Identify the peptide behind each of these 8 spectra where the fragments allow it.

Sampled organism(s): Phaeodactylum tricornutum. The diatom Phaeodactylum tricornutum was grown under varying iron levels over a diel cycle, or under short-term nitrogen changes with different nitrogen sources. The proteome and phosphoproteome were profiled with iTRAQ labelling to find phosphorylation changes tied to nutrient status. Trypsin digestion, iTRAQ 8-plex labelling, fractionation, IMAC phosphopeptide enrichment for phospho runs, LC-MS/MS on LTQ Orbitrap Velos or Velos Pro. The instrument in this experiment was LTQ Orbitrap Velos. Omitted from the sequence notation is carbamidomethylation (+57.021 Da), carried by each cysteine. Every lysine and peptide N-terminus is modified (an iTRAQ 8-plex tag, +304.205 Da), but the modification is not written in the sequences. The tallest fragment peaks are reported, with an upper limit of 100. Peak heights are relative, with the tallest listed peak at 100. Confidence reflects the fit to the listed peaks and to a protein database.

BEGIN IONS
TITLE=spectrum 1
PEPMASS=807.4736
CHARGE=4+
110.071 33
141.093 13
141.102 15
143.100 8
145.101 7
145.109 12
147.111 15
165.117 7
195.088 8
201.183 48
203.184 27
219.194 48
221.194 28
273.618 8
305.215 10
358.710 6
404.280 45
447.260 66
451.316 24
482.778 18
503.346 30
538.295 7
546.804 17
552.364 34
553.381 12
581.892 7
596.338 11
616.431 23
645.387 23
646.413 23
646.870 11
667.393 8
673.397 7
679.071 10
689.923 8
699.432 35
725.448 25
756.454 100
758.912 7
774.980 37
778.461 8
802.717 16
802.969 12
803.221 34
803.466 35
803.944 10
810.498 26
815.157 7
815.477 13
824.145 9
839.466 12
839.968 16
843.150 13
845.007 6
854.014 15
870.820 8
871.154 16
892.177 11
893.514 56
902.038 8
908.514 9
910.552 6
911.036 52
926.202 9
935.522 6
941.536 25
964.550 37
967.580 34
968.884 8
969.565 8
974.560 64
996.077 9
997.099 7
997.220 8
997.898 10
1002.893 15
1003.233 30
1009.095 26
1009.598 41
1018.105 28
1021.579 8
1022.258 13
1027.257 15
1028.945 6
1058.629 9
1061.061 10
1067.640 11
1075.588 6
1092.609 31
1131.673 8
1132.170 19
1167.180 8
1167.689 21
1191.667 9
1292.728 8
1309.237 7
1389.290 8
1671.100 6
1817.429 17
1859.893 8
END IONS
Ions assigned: 451.32 [y1+ +K]; 552.36 [y2+ +T]; 699.43 [y3+ +F]; 756.45 [y4+ +G]; 893.51 [y5+ +H]; 447.26 [y5++]; 964.55 [y6+ +A]; 482.78 [y6++]; 1092.61 [y7+ +Q]; 546.80 [y7++]; 1191.67 [y8+ +V]; 596.34 [y8++]; 1292.73 [y9+ +T]; 646.87 [y9++]; 803.94 [y12++ +SNL]; 839.47 [y13++ +A]; 1061.06 [y18++]; 870.82 [y20+++ +GK]; 908.51 [y21+++ +L]; 941.54 [y22+++ +V]; 404.28 [b1+ +V]; 503.35 [b2+ +V]; 616.43 [b3+ +L]; 553.38 [b5++ +GK]; 581.89 [b6++ +G]; 646.41 [b7++ +E]; 689.92 [b8++ +S]; 725.45 [b9++ +A]; 774.98 [b10++ +V]; 810.50 [b11++ +A]; 854.01 [b12++ +S]; 911.04 [b13++ +N]; 967.58 [b14++ +L]; 1018.11 [b15++ +T]; 1067.64 [b16++ +V]; 1131.67 [b17++ +Q]; 1167.18 [b18++ +A]; 824.15 [b19+++ +H]; 843.15 [b20+++ +G]; 892.18 [b21+++ +F]; 1075.59 [y7-NH3+]; 538.30 [y7-NH3++]; 845.01 [b12-H2O++]; 902.04 [b13-H2O++]; 1009.10 [b15-H2O++]; 1009.60 [b15-NH3++]; 1058.63 [b16-H2O++]; 802.72 [prec-H2O++++]; 802.97 [prec-NH3++++]; 195.09 [internal-HG]; 110.07 [imm H]; 305.22 [cleaved tag]; 803.22 [prec-NH3++++ isotope]; 803.47 [prec-NH3++++ 2nd isotope]; 839.97 [y13++ isotope]; 871.15 [y20+++ isotope]; 1132.17 [b17++ isotope]; 1167.69 [b18++ isotope]
Rank 1: VVLGKGESAVASNLTVQAHGFTK selected as M+1 - 99%
Theoretical neutral mass: 3224.8649 Da
Cleavages seen: 21 of 22

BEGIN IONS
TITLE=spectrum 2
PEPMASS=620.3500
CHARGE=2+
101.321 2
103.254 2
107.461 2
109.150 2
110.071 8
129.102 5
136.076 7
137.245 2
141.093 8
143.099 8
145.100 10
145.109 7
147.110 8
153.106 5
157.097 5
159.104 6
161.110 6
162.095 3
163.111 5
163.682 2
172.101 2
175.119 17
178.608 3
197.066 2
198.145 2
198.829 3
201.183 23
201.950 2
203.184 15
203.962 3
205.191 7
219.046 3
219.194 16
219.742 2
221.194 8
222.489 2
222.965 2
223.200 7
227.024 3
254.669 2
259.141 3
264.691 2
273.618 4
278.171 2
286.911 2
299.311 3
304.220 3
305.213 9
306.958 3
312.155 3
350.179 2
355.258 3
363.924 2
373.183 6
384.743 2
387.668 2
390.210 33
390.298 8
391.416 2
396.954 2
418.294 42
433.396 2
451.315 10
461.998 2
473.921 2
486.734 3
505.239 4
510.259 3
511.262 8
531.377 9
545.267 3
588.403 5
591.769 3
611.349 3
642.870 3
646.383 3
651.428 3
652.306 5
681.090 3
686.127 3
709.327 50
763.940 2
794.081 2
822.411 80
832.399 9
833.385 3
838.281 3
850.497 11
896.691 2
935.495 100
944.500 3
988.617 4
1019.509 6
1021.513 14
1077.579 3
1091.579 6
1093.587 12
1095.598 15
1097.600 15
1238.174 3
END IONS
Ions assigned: 175.12 [y1+ +R]; 652.31 [y5+]; 709.33 [y6+ +G]; 822.41 [y7+ +I]; 418.29 [b1+ +L]; 531.38 [b2+ +I]; 588.40 [b3+ +G]; 390.30 [a1+]; 611.35 [prec-H2O++]; 136.08 [imm Y]; 305.21 [cleaved tag]
Rank 1: LIGYANER - 98%
Theoretical neutral mass: 1238.6926 Da
Cleavages seen: 4 of 7

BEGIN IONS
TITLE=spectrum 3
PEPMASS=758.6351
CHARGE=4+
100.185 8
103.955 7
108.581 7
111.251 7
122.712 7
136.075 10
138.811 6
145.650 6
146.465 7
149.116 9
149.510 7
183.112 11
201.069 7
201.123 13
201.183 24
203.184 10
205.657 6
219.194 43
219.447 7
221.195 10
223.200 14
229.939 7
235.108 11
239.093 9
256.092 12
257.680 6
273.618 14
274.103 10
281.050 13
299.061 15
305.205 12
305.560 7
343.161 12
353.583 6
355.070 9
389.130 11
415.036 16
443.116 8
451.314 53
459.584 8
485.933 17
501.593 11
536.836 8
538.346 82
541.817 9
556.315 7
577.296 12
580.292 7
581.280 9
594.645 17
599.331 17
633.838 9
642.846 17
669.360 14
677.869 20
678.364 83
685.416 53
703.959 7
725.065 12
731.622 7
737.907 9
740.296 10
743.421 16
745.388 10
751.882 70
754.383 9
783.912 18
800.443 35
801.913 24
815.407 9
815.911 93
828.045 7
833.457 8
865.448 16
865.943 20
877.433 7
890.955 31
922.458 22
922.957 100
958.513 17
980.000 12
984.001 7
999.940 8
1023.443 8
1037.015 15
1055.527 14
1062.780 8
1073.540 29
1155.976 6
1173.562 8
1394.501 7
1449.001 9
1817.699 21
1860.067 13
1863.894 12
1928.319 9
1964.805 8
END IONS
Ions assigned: 451.31 [y1+ +K]; 538.35 [y2+ +S]; 685.42 [y3+ +F]; 800.44 [y4+ +D]; 958.51 [y6+ +GT]; 1073.54 [y7+ +D]; 541.82 [b4++]; 599.33 [b5++ +D]; 642.85 [b6++ +S]; 678.36 [b7++ +A]; 751.88 [b8++ +M(ox)]; 815.91 [b9++ +Q]; 865.45 [b10++ +V]; 922.96 [b11++ +D]; 1037.02 [b13++ +ID]; 1173.56 [b16++ +GTD]; 1055.53 [y7-H2O+]; 633.84 [b6-H2O++]; 669.36 [b7-H2O++]; 235.11 [internal-FS]; 256.09 [internal-DSA-H2O]; 274.10 [internal-DSA]; 343.16 [internal-QVD]; 389.13 [internal-DDSA]; 865.94 [b10++ isotope]
Rank 1: TKEDDSAM(ox)QVDIDGTDFSK selected as M+1 - 99%
Theoretical neutral mass: 3029.5267 Da
Cleavages seen: 14 of 18

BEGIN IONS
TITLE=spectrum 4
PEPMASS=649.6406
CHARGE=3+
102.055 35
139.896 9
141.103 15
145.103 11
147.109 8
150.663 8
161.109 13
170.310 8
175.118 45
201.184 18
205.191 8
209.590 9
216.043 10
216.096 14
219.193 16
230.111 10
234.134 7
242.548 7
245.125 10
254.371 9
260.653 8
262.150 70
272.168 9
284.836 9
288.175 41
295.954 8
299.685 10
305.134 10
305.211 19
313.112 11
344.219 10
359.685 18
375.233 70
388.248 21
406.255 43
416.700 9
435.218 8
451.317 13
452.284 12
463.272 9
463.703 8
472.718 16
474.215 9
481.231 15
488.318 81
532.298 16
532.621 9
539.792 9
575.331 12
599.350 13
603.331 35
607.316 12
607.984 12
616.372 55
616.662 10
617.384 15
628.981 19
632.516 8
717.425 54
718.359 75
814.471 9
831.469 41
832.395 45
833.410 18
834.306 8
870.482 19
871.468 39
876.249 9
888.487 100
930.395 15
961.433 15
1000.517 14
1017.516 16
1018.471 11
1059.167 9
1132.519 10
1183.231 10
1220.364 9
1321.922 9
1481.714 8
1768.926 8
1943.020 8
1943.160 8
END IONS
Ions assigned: 175.12 [y1+ +R]; 262.15 [y2+ +S]; 375.23 [y3+ +L]; 488.32 [y4+ +L]; 616.37 [y5+ +Q]; 717.43 [y6+ +T]; 831.47 [y7+ +N]; 888.49 [y8+ +G]; 1017.52 [y9+ +E]; 406.26 [b1+ +T]; 463.27 [b2+ +G]; 930.40 [b6+]; 245.13 [y2-NH3+]; 599.35 [y5-NH3+]; 299.69 [y5-H2O++]; 870.48 [y8-H2O+]; 871.47 [y8-NH3+]; 1000.52 [y9-NH3+]; 532.30 [b3-H3PO4+]; 603.33 [b4-H3PO4+]; 718.36 [b5-H3PO4+]; 832.40 [b6-H3PO4+]; 961.43 [b7-H3PO4+]; 1018.47 [b8-H3PO4+]; 1132.52 [b9-H3PO4+]; 216.10 [internal-NT]; 230.11 [internal-TQ]; 102.06 [imm E]; 305.21 [cleaved tag]; 617.38 [y5+ isotope]; 833.41 [b6-H3PO4+ isotope]
Rank 1: TGS(ph)ADNEGNTQLLSR - 95%
Theoretical neutral mass: 1945.9049 Da
Cleavages seen: 11 of 14

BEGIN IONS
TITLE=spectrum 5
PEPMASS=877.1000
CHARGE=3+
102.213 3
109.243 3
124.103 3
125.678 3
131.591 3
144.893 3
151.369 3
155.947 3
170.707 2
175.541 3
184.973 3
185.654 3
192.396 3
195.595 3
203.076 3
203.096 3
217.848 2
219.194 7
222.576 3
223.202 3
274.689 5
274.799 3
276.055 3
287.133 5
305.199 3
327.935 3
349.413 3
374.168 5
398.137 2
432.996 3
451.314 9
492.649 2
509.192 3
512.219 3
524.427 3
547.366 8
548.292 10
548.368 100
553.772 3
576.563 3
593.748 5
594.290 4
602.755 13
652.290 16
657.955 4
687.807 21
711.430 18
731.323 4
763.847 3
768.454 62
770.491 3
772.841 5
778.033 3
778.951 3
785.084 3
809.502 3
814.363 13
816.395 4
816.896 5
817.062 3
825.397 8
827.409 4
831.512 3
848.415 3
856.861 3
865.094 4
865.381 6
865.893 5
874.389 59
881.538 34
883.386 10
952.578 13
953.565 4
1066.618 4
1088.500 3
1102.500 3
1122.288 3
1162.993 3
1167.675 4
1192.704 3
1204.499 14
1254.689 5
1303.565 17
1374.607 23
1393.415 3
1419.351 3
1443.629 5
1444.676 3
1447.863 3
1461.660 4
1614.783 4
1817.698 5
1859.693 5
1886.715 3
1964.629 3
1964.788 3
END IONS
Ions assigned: -
Rank 1: no peptide assigned

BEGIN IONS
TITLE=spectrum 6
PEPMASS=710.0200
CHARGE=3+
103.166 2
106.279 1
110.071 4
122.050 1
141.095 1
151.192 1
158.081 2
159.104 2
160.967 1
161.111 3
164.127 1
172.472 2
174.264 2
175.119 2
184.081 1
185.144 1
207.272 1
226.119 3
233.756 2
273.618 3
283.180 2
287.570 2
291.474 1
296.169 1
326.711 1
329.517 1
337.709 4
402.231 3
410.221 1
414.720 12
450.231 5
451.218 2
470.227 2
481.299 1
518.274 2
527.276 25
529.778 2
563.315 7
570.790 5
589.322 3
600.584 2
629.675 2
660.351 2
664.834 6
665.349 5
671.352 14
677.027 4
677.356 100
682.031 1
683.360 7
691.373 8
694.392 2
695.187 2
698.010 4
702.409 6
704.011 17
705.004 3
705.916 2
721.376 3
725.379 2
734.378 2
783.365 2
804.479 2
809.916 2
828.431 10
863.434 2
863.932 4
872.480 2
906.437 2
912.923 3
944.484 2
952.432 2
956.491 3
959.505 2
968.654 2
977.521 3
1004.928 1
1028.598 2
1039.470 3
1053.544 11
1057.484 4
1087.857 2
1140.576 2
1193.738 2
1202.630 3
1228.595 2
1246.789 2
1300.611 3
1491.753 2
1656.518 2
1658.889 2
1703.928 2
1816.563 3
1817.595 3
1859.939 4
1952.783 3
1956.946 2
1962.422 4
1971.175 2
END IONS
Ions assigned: 175.12 [y1+ +R]; 450.23 [y4+ +STS]; 563.32 [y5+ +L]; 691.37 [y6+ +Q]; 828.43 [y7+ +H]; 414.72 [y7++]; 956.49 [y8+ +Q]; 1053.54 [y9+ +P]; 527.28 [y9++]; 1140.58 [y10+ +S]; 570.79 [y10++]; 664.83 [y12++ +TS]; 721.38 [y13++ +I]; 1300.61 [b9+]; 783.37 [b11++ +HQ]; 518.27 [y9-H2O++]; 589.32 [b3-H3PO4+]; 702.41 [b4-H3PO4+]; 977.52 [b7-H3PO4+]; 1057.48 [b7-H2O+]; 1202.63 [b9-H3PO4+]; 734.38 [b11-H3PO4++]; 677.36 [prec-H3PO4+++]; 704.01 [prec-H2O+++]; 226.12 [internal-PQ]; 110.07 [imm H]
Rank 1: TNS(ph)ITSSPQHQLSTSR - 50%; alternatively T(ph)NSITSSPQHQLSTSR - 45%

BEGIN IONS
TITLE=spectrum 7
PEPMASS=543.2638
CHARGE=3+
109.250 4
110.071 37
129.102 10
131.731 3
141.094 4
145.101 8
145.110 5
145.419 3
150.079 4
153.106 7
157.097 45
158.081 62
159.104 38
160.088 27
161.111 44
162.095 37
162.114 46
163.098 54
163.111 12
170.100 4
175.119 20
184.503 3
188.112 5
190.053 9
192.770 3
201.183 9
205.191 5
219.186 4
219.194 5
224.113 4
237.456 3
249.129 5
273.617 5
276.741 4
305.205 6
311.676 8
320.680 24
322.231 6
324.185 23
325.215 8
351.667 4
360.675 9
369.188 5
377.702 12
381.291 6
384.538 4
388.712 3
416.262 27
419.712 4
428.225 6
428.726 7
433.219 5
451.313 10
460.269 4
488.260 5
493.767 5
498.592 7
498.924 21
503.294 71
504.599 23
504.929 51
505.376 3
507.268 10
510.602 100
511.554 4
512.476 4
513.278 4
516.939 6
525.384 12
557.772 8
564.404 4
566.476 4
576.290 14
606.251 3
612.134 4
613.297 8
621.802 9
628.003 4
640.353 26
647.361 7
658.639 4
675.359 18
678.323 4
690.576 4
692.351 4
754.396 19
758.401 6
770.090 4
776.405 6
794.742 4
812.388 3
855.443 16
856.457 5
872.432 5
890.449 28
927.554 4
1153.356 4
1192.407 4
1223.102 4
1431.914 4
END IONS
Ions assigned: 175.12 [y1+ +R]; 416.26 [y4+ +GAL]; 503.29 [y5+ +S]; 640.35 [y6+ +H]; 320.68 [y6++]; 754.40 [y7+ +N]; 377.70 [y7++]; 855.44 [y8+ +T]; 428.23 [y8++]; 507.27 [b2+ +SD]; 311.68 [y6-H2O++]; 369.19 [y7-NH3++]; 419.71 [y8-NH3++]; 576.29 [b3-H3PO4+]; 675.36 [b4-H3PO4+]; 776.41 [b5-H3PO4+]; 890.45 [b6-H3PO4+]; 557.77 [b8-H3PO4++]; 621.80 [b10-H3PO4++]; 510.60 [prec-H3PO4+++]; 110.07 [imm H]; 856.46 [y8+ isotope]
Rank 1: SDS(ph)VTNHSGALR - 90%; alternatively S(ph)DSVTNHSGALR - 5%
Theoretical neutral mass: 1626.7670 Da
Cleavages seen: 7 of 11

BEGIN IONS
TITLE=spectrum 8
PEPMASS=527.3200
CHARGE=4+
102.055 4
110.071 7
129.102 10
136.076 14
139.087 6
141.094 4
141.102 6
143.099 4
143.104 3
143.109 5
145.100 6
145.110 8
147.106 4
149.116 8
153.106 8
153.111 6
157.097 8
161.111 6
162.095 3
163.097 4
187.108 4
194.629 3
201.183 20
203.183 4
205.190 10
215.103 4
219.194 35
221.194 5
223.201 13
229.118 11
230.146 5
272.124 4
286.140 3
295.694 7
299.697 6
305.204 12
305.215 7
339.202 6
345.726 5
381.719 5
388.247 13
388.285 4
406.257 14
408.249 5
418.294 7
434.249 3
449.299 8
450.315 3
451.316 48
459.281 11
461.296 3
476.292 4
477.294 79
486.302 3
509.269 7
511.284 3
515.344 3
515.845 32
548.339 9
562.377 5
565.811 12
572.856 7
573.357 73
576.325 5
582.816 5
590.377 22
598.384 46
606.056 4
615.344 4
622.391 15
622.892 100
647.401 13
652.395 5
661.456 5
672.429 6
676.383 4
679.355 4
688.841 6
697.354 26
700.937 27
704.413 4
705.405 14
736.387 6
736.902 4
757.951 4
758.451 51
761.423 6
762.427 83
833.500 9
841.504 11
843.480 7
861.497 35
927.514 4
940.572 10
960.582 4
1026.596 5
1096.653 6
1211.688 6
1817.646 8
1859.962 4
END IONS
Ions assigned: 451.32 [y1+ +K]; 598.38 [y2+ +F]; 299.70 [y2++]; 515.85 [y3++ +K]; 573.36 [y4++ +D]; 622.89 [y5++ +V]; 672.43 [y6++ +V]; 700.94 [y7++ +G]; 758.45 [y8++ +D]; 406.26 [b1+ +T]; 477.29 [b2+ +A]; 590.38 [b3+ +I]; 705.41 [b4+ +D]; 762.43 [b5+ +G]; 861.50 [b6+ +V]; 841.50 [y10-H2O++]; 459.28 [b2-H2O+]; 843.48 [b6-H2O+]; 449.30 [a2+]; 833.50 [a6+]; 129.10 [internal-GV-CO]; 157.10 [internal-GV]; 187.11 [internal-VD-CO]; 215.10 [internal-VD]; 229.12 [internal-ID]; 272.12 [internal-DGV]; 286.14 [internal-IDG]; 548.34 [internal-DK]; 647.40 [internal-VDK]; 305.22 [cleaved tag]
Rank 1: TAIDGVVDKFK selected as M+1 - 99%
Theoretical neutral mass: 2104.2660 Da
Cleavages seen: 10 of 10